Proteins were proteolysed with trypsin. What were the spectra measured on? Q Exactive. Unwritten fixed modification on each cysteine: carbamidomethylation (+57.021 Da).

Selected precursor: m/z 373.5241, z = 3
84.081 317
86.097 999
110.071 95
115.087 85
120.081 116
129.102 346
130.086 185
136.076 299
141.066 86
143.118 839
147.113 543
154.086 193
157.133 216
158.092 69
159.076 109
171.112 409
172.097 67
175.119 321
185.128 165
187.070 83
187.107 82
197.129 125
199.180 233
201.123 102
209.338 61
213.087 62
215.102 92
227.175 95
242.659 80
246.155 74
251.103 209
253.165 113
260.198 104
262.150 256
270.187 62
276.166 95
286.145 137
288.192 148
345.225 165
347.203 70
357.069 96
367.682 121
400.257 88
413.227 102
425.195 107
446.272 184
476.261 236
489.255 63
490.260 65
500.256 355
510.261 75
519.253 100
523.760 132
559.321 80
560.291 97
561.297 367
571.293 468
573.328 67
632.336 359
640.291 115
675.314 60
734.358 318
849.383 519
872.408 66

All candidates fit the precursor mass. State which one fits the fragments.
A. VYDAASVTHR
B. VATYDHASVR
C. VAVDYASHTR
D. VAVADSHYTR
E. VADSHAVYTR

The answer is C, VAVDYASHTR. Per candidate, the matched b and y ions number 2 for A, 2 for B, 10 for C, 5 for D and 4 for E.

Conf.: secure, 99%
Interpreted peaks: H immonium = 110.07 | Y immonium = 136.08 | a2+ = 143.12 | y1-NH3+ = 158.09 | b2+ = 171.11 | y1+ = 175.12 | y2+ = 276.17 | y6++ = 367.68 | y3+ = 413.23 | y7++ = 425.20 | y4+ = 500.26 | y5+ = 571.29 | y6+ = 734.36 | y7+ = 849.38